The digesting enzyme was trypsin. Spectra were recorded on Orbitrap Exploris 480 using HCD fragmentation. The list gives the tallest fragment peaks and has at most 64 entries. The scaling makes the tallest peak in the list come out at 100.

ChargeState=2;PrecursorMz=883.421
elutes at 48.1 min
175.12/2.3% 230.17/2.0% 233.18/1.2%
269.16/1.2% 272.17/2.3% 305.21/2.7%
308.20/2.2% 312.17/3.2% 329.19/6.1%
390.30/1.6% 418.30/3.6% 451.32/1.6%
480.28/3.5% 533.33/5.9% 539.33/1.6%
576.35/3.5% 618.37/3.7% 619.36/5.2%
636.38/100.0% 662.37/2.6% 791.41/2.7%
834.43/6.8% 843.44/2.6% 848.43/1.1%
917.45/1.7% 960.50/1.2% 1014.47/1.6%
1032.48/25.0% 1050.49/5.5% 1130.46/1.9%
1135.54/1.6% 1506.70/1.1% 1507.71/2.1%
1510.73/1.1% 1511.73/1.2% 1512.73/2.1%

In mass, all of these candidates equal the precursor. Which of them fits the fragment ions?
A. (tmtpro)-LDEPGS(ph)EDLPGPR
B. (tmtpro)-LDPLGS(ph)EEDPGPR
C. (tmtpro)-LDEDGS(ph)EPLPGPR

Answer: C
Matches (b and y ions) = 7 for A, 5 for B and 9 for C.

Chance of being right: 98%
Peak labels:
mz,ion
175.12,y1
272.17,y2
329.19,y3
539.33,y5
636.38,y6
418.30,b1
533.33,b2
662.37,b3
1130.46,b7
312.17,y3-NH3
619.36,y6-NH3
1135.54,y11-H3PO4
1032.48,b7-H3PO4
390.30,a1
308.20,int. PLP
305.21,intact tag